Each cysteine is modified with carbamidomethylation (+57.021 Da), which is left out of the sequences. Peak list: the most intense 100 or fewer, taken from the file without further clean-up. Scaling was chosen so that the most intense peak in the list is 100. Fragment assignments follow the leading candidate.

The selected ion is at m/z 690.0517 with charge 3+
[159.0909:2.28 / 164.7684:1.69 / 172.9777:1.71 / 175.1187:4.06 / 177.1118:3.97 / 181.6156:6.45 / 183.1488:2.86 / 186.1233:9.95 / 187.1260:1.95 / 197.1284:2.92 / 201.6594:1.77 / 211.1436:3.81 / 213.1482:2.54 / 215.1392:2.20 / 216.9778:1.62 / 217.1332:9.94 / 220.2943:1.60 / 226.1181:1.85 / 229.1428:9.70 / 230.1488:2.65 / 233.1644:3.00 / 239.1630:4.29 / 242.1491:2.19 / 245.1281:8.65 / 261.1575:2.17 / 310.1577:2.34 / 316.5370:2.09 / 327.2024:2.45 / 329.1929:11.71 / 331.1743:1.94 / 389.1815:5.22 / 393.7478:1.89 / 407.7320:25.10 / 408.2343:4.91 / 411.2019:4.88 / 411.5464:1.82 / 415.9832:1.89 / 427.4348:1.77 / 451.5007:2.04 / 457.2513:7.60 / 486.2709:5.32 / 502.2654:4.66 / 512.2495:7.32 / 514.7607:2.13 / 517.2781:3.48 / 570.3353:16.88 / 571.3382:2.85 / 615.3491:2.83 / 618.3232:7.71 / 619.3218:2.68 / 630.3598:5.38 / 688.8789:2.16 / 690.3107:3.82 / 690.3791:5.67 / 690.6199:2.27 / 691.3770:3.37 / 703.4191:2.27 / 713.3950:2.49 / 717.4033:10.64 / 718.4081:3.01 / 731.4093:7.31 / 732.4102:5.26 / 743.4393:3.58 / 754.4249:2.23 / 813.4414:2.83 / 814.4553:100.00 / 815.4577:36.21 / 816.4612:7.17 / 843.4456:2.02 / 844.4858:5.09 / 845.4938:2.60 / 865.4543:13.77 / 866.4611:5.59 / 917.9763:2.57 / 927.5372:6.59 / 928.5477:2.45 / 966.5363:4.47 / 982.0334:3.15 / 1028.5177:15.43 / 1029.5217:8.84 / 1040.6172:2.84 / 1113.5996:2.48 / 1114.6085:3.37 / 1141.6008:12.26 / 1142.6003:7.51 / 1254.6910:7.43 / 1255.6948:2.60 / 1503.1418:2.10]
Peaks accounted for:
814.46 y(7)+
815.46 y(7)+ isotope
407.73 y(7)++
570.34 y(5)+
1028.52 b(8)+
865.45 b(7)+
1141.60 b(9)+
329.19 y(3)+
717.40 y(6)+
217.13 internal PF-CO
1029.52 b(8)+ isotope
245.13 internal PF
457.25 y(4)+
1142.60 b(9)+ isotope
1254.69 b(10)+
512.25 b(4)+
816.46 y(7)+ 2nd isotope
927.54 y(8)+
866.46 b(7)+ isotope
486.27 internal PFLQ
389.18 internal PQY
408.23 y(7)++ isotope
411.20 b(3)+
502.27 internal PQYL
175.12 y(1)+
211.14 internal LP
517.28 internal KPQY
1114.61 a(9)+ isotope
718.41 y(6)+ isotope
233.16 internal FL-CO
197.13 internal IT-H2O
183.15 internal LP-CO
571.34 y(5)+ isotope
1040.62 y(9)+
615.35 internal PQYLL
230.15 internal TK
1255.69 b(10)+ isotope
1113.60 a(9)+
327.20 internal TKP
928.55 y(8)+ isotope
159.09 immonium W
215.14 internal IT
242.15 internal LQ
261.16 internal FL
514.76 b(8)++
226.12 internal PQ
Possible sequences: {"[Gln->pyro-Glu]-QWITKPQYLLPFLQPGR": 0.99}
Mods: cyclisation to pyroglutamate on the N-terminus
Mass error: +1.3 ppm
Matched intensity: 74%
Backbone bonds with an ion: 11 of 16
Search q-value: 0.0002
Organism: Drosophila melanogaster
Residues whose order the peaks leave open: Q1-I3, K5-Q7, P15-G16

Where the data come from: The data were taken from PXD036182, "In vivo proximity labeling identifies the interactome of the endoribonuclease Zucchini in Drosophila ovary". This sample is of Drosophila melanogaster origin. Sample details: material: ovary; extract: streptavidin-enriched biotinylated peptides. The peptides come from proteins digested with trypsin. The instrument was Orbitrap Eclipse, and the fragmentation method was HCD.